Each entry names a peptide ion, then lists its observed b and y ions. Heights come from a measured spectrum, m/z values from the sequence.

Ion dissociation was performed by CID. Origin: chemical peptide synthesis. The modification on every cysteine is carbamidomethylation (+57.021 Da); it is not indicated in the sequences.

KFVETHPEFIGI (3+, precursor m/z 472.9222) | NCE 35
189.12 | 12 = y2
276.17 | 1 = b2
302.21 | 1 = y3
303.17 | 1 = b5++
371.70 | 1 = b6++
375.24 | 1 = b3
406.72 | 1 = y7++
420.22 | 1 = b7++
449.28 | 1 = y4
484.75 | 1 = b8++
504.28 | 1 = b4
521.76 | 1 = y9++
558.28 | 5 = b9++
571.30 | 1 = y10++
578.32 | 1 = y5
605.33 | 1 = b5
614.82 | 58 = b10++
643.33 | 100 = b11++
675.37 | 1 = y6
742.39 | 1 = b6
812.43 | 1 = y7
839.44 | 1 = b7
968.48 | 1 = b8
1115.55 | 1 = b9

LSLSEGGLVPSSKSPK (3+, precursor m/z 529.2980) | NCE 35
166.10 | 1 = y3++
201.12 | 6 = b2
230.15 | 1 = y4++
244.17 | 1 = y2
314.21 | 1 = b3
317.18 | 1 = y6++
331.20 | 1 = y3
365.71 | 7 = y7++
401.24 | 1 = b4
415.24 | 2 = y8++
459.29 | 1 = y4
500.30 | 2 = y10++
528.81 | 1 = y11++
530.28 | 1 = b5
546.32 | 1 = y5
587.30 | 1 = b6
593.33 | 10 = y12++
628.35 | 2 = b13++
633.36 | 1 = y6
636.84 | 45 = y13++
644.33 | 1 = b7
693.39 | 100 = y14++
720.39 | 1 = b15++
730.41 | 10 = y7
736.90 | 42 = y15++
757.41 | 2 = b8
829.48 | 1 = y8
856.48 | 1 = b9
942.56 | 1 = y9
953.53 | 1 = b10
999.58 | 1 = y10
1056.60 | 1 = y11
1127.59 | 1 = b12
1255.69 | 1 = b13

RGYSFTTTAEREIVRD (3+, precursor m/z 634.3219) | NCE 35
189.10 | 1 = b3++
195.11 | 1 = y3++
214.13 | 2 = b2
290.15 | 7 = y2
306.15 | 1 = b5++
316.17 | 1 = y5++
356.67 | 3 = b6++
377.19 | 4 = b3
389.21 | 18 = y3
394.22 | 46 = y6++
407.20 | 4 = b7++
457.72 | 4 = b8++
458.75 | 4 = y7++
464.23 | 9 = b4
493.24 | 7 = b9++
494.26 | 7 = y8++
502.30 | 38 = y4
557.76 | 5 = b10++
595.31 | 16 = y10++
611.29 | 100 = b5
631.34 | 1 = y5
635.81 | 1 = b11++
645.84 | 4 = y11++
700.33 | 57 = b12++
712.34 | 23 = b6
719.37 | 10 = y12++
756.88 | 31 = b13++
762.89 | 24 = y13++
787.44 | 8 = y6
806.41 | 79 = b14++
813.39 | 15 = b7
844.42 | 29 = y14++
872.93 | 77 = y15++
884.46 | 12 = b15++
914.44 | 15 = b8
916.48 | 3 = y7
985.47 | 9 = b9
987.52 | 4 = y8
1088.57 | 1 = y9
1114.52 | 18 = b10
1270.62 | 1 = b11
1290.66 | 1 = y11
1399.66 | 1 = b12
1512.74 | 1 = b13
1524.77 | 1 = y13

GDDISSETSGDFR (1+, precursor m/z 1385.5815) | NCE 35
401.17 | 1 = b4
437.21 | 1 = y3
488.20 | 1 = b5
494.24 | 1 = y4
581.27 | 1 = y5
682.32 | 12 = y6
704.27 | 1 = b7
805.32 | 1 = b8
811.36 | 2 = y7
892.35 | 1 = b9
898.39 | 3 = y8
949.37 | 1 = b10
985.42 | 4 = y9
1064.40 | 1 = b11
1098.51 | 99 = y10
1211.47 | 1 = b12
1213.53 | 100 = y11
1328.56 | 1 = y12

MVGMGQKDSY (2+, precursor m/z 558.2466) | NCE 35
182.08 | 9 = y1
231.12 | 24 = b2
269.11 | 8 = y2
288.14 | 16 = b3
349.16 | 1 = y6++
384.14 | 1 = y3
414.68 | 1 = y7++
419.18 | 9 = b4
424.19 | 2 = b8++
443.19 | 6 = y8++
467.71 | 16 = b9++
476.20 | 5 = b5
492.73 | 8 = y9++
512.24 | 11 = y4
604.26 | 4 = b6
640.29 | 4 = y5
697.32 | 42 = y6
732.35 | 4 = b7
828.36 | 7 = y7
847.38 | 13 = b8
885.38 | 100 = y8
934.41 | 23 = b9
984.45 | 5 = y9

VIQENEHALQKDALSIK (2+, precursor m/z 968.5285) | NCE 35
341.22 | 4 = b3
347.23 | 26 = y3
460.31 | 14 = y4
461.22 | 2 = b8++
470.26 | 7 = b4
517.77 | 1 = b9++
531.35 | 73 = y5
581.80 | 1 = b10++
584.30 | 7 = b5
612.36 | 4 = y11++
646.38 | 44 = y6
703.36 | 10 = b12++
713.35 | 24 = b6
733.90 | 28 = y13++
738.88 | 15 = b13++
774.47 | 48 = y7
795.42 | 17 = b14++
798.42 | 20 = y14++
838.93 | 39 = b15++
850.41 | 49 = b7
862.45 | 47 = y15++
902.53 | 36 = y8
918.99 | 20 = y16++
921.44 | 76 = b8
1015.61 | 65 = y9
1034.53 | 79 = b9
1086.65 | 68 = y10
1162.59 | 100 = b10
1223.71 | 100 = y11
1290.68 | 33 = b11
1352.75 | 22 = y12
1405.71 | 71 = b12
1466.80 | 20 = y13
1476.74 | 15 = b13
1589.83 | 51 = b14
1595.84 | 10 = y14
1676.86 | 6 = b15
1723.90 | 2 = y15
1789.94 | 2 = b16

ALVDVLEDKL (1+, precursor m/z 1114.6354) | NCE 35
375.22 | 10 = y3
399.22 | 54 = b4
498.29 | 66 = b5
504.27 | 24 = y4
611.38 | 58 = b6
617.35 | 55 = y5
716.42 | 71 = y6
740.42 | 69 = b7
831.45 | 37 = y7
855.45 | 100 = b8
930.51 | 22 = y8
983.54 | 54 = b9
1043.60 | 1 = y9